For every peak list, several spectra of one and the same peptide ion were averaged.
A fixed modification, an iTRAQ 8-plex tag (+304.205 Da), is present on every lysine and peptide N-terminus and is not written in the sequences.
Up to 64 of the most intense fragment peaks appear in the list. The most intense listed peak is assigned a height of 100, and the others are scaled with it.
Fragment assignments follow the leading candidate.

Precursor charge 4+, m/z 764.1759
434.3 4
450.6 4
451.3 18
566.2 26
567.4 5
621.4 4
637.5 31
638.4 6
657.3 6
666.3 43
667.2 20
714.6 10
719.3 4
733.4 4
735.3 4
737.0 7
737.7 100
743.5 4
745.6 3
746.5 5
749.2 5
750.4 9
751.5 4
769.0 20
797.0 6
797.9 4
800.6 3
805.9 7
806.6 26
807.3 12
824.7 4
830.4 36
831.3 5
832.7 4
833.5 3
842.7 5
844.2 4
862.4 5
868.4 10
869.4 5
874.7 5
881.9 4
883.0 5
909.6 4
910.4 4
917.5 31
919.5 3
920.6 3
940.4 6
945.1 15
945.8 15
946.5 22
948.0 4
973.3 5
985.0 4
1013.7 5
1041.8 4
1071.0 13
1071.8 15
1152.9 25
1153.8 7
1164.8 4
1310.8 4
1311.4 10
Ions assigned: 451.3 is y1 +K | 566.2 is y2 +D | 637.5 is y3 +A | 750.4 is y4 +L | 1310.8 is y18 2+ | 743.5 is b4 | 842.7 is b5 +V | 666.3 is b7 2+ +GK | 948.0 is b12 2+ | 1013.7 is b13 2+ +M | 1071.0 is b14 2+ +D | 1152.9 is b15 2+ +Y | 733.4 is y4-NH3 | 567.4 is y2 13C | 638.4 is y3 13C | 751.5 is y4 13C
Best hit: EPLVVGKPSTFMMDYLADK - 99%
Modifications: only the fixed ones | Molecular formula: C118[13C]21H225N30[15N]3O38S2 | Calculated monoisotopic mass: 3052.6745 Da | Intensity explained: 30% | Order not shown by the fragments: P2-V4, G6-K7, P8-M12

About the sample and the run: Taxonomy: Arabidopsis thaliana. Spectra were acquired by CID fragmentation. Fragments were measured at unit resolution, so match them within 0.5 m/z.